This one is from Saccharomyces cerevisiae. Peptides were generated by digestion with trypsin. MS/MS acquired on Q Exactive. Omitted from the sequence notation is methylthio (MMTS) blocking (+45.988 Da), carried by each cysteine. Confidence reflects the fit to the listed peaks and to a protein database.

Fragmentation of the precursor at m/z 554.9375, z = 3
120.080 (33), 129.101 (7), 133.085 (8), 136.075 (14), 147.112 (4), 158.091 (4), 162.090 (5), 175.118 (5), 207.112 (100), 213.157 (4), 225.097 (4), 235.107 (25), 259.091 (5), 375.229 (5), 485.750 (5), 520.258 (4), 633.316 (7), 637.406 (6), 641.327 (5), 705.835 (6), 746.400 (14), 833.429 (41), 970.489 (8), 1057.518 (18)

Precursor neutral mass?
The expression (m/z − 1.00728) × 3 evaluates to 1661.791 Da.

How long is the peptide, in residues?
14 amino acid residues.

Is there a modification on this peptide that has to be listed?
No reportable modification.

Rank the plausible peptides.
SFEEISHSLEESLR (very high, 99%)

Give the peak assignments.
175.118  y1
375.229  y3
633.316  y5
746.400  y6
833.429  y7
970.489  y8
485.750  y8++
1057.518  y9
235.107  b2
158.091  y1-NH3
520.258  y9-H2O++
641.327  y11-H2O++
705.835  y12-H2O++
207.112  a2
225.097  int. SH
259.091  int. EE
120.080  immonium F

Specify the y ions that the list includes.
y1, y3, y5, y6, y7, y8 and y9.

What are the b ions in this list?
b2.

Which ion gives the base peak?
You are looking at a2 at m/z 207.112, which corresponds to the first 2 residues (SF), charge 1+, minus CO.